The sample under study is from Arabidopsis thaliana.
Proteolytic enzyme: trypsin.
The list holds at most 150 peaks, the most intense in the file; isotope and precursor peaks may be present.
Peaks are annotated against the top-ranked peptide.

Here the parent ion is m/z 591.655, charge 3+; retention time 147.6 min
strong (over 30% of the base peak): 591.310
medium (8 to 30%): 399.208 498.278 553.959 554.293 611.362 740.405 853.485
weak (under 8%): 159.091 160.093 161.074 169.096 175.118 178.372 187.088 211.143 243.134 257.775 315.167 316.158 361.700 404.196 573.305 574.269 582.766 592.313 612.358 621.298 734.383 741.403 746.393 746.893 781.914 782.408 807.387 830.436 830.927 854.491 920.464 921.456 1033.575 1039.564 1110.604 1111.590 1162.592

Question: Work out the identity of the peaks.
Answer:
m/z 175.118: y1
m/z 399.208: y3
m/z 498.278: y4
m/z 611.362: y5
m/z 740.405: y6
m/z 853.485: y7
m/z 1039.564: y8
m/z 1110.604: y9
m/z 746.393: y12^2
m/z 781.914: y13^2
m/z 830.436: y14^2
m/z 553.959: y14^3
m/z 211.143: b2
m/z 734.383: b7
m/z 920.464: b8
m/z 1162.592: b10
m/z 361.700: y6-H2O^2
m/z 169.096: internal PA
m/z 243.134: internal LE
m/z 621.298: internal PAFSFA
m/z 159.091: immonium W
m/z 554.293: y14^3 13C
m/z 741.403: y6 13C
m/z 746.893: y12^2 13C
m/z 854.491: y7 13C

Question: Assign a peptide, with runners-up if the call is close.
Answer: IPAFSFAWLELVSHR
Certainty: 99%
Alternative assignments: none found